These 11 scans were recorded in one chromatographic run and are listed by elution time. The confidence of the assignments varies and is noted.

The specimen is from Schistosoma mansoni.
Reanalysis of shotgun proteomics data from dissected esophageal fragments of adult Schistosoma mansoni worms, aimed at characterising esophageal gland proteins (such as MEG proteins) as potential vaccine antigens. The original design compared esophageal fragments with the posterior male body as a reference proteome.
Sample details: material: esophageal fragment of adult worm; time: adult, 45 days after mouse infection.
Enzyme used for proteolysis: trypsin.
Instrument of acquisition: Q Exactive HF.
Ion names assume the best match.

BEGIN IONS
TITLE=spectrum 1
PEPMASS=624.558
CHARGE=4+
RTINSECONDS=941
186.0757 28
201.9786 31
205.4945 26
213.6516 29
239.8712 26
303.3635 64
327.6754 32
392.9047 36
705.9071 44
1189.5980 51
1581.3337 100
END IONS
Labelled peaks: nothing assigned
Match: no reliable match

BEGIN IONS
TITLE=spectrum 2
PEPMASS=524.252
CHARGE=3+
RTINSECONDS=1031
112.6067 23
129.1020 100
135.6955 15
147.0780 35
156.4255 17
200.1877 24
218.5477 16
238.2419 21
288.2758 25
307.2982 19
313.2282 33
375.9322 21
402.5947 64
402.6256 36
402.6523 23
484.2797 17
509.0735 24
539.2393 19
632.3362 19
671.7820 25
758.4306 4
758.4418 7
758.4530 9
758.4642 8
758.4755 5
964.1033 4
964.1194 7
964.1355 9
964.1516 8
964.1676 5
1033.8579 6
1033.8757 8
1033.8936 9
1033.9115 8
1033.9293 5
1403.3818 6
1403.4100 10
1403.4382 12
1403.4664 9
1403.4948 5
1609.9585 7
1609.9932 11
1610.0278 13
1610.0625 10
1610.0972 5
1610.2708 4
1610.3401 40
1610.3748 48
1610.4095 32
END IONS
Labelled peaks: nothing assigned
Match: no reliable match

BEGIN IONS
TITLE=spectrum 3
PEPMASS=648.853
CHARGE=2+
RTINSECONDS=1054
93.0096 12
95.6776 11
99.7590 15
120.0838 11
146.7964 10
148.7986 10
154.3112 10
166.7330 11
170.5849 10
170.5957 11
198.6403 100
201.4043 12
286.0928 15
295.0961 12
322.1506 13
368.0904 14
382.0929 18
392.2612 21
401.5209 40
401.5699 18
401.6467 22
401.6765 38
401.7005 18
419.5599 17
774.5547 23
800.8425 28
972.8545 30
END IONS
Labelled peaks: nothing assigned
Match: no reliable match

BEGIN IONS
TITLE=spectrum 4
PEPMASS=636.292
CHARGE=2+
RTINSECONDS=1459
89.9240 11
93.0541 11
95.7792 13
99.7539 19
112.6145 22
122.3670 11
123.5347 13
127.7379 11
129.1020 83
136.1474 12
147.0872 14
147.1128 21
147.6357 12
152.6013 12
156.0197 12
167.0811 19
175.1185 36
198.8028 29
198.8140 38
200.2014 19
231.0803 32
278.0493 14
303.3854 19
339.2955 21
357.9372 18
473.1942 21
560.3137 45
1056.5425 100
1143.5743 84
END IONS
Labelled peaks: nothing assigned
Match: unidentified

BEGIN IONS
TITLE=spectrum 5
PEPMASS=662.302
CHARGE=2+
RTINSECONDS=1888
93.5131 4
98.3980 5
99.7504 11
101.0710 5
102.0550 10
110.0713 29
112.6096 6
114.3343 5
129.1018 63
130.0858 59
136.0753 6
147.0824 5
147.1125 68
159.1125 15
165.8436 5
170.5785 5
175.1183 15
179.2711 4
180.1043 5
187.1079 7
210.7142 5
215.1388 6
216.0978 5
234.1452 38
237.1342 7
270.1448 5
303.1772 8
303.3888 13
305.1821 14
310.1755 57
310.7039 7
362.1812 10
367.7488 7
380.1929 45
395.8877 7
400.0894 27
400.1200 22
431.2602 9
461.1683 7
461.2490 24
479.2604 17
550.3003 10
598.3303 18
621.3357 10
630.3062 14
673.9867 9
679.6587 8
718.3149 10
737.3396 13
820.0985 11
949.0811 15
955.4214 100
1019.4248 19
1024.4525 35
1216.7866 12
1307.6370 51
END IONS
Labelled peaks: [(147.1125, "y_1"), (234.1452, "y_2"), (305.1821, "y_3"), (718.3149, "b_6"), (1019.4248, "b_8"), (129.1018, "y_1-H2O"), (130.0858, "y_1-NH3"), (955.4214, "b_8-CH4SO"), (630.3062, "precursor-CH4SO²⁺"), (102.0550, "imm. E")]
Match: M[Oxidation]RLEGDWDASK (leaning, 70%); something else (doubtful, 30%)

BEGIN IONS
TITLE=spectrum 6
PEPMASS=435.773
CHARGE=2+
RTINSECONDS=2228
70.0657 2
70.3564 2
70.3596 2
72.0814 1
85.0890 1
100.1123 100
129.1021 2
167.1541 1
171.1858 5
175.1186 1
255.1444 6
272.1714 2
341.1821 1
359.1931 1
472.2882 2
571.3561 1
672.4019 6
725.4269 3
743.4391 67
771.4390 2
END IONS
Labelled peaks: [(175.1186, "y_1"), (272.1714, "y_2"), (255.1444, "y_2-NH3"), (70.0657, "imm. P")]
Match: SLATILPR (tentative, 45%); something else (tentative, 55%)

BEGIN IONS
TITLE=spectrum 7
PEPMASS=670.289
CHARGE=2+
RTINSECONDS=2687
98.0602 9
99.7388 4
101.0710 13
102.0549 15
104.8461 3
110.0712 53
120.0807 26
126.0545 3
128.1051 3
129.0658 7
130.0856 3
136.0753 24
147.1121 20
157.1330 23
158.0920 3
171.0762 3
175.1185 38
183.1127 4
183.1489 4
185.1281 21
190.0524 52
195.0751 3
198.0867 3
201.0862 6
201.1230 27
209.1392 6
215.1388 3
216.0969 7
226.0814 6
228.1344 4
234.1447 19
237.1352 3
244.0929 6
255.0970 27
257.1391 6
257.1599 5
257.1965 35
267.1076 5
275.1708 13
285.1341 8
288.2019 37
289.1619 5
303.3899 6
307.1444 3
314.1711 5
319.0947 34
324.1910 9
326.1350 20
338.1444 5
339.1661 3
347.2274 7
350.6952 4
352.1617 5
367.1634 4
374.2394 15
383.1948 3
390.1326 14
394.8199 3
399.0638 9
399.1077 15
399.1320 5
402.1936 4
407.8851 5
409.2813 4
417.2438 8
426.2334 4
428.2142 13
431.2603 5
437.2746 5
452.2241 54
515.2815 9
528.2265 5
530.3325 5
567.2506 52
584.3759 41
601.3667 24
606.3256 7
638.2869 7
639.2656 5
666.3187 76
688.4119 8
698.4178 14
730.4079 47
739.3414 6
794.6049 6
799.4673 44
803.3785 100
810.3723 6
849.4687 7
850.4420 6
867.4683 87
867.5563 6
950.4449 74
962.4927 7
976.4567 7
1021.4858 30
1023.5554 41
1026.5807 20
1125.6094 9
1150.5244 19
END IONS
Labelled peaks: nothing assigned
Match: unknown
Part of the spectrum fits: LAENLTNPIVQK (2+), giving y_1 147.1121, b_2 185.1281, y_2 275.1708, b_3 314.1711, y_3 374.2394, b_4 428.2142, y_5 584.3759, y_6 698.4178, y_7 799.4673

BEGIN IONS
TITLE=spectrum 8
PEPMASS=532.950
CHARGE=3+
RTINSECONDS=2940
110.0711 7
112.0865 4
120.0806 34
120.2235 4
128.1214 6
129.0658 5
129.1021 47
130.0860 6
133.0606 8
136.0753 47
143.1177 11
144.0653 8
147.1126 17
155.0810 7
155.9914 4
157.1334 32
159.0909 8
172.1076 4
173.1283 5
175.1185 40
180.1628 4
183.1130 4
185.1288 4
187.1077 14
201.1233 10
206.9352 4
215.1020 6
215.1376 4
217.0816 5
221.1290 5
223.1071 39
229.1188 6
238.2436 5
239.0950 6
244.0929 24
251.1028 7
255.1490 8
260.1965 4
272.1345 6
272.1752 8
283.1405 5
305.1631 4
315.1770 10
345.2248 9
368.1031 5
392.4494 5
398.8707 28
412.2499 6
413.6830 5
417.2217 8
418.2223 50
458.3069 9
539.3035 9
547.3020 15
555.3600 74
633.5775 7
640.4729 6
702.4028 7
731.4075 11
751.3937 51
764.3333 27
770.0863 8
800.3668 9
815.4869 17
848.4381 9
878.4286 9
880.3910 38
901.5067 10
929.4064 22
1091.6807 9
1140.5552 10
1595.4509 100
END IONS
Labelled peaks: [(175.1185, "y_1"), (345.2248, "y_3"), (458.3069, "y_4"), (555.3600, "y_5"), (800.3668, "b_7"), (929.4064, "b_8"), (539.3035, "y_10-NH3²⁺"), (112.0865, "imm. R-NH3")]
Match: VKDC[Carbamidomethyl]PAEEIPLGLR (leaning, 80%); something else (doubtful, 20%)

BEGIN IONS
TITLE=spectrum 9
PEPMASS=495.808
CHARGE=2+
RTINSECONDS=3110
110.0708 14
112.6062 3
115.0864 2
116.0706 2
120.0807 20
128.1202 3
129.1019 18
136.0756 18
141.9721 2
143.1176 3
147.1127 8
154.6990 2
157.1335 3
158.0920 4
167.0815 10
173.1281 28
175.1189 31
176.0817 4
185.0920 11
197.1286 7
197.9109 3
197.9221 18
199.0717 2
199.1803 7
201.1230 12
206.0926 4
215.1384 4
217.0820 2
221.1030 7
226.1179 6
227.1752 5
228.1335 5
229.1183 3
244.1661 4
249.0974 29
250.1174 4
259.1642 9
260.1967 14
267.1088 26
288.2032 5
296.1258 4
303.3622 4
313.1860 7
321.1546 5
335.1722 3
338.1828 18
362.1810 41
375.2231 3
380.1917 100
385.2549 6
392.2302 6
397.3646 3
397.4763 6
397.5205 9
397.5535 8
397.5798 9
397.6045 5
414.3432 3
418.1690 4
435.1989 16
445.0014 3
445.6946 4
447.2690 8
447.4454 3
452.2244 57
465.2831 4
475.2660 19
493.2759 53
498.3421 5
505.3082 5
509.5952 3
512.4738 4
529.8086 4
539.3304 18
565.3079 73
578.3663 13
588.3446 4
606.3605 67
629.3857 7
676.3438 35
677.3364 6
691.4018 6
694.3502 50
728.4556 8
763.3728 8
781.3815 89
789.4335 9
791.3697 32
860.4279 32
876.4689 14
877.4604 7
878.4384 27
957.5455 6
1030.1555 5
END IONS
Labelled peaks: nothing assigned
Match: no reliable match
Part of the spectrum fits: EHLLLPSEINYR (3+), giving y_1 175.1189, b_2 267.1088, y_2 338.1828, b_3 380.1917, y_3 452.2244, b_4 493.2759, y_4 565.3079, b_5 606.3605, y_5 694.3502, y_6 781.3815, y_7 878.4384

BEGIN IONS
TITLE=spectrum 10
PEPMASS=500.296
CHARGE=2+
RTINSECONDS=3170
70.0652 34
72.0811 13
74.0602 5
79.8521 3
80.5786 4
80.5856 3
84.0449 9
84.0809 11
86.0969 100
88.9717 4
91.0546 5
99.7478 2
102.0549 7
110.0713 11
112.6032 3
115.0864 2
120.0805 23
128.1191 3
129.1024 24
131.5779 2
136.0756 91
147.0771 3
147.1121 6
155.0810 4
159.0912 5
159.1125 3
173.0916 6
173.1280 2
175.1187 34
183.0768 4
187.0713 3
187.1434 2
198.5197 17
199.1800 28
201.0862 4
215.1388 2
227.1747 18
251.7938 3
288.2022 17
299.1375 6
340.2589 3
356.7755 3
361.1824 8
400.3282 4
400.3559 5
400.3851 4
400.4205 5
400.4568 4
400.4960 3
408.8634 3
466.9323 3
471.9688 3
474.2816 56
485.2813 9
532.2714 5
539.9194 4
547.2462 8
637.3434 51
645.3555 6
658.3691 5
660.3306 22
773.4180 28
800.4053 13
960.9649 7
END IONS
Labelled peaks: [(175.1187, "y_1"), (361.1824, "y_3"), (547.2462, "y_5"), (660.3306, "y_6"), (773.4180, "y_7"), (227.1747, "b_2"), (340.2589, "b_3"), (199.1800, "a_2"), (86.0969, "imm. L/I")]
Match: LLLLADADR (tentative, 60%); something else (tentative, 40%)

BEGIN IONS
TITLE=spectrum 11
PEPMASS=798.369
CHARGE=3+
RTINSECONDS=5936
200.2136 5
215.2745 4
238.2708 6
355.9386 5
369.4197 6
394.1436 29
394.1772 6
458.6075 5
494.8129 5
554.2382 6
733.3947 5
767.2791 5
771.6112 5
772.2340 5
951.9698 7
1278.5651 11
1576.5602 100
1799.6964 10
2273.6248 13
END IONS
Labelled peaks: nothing assigned
Match: unknown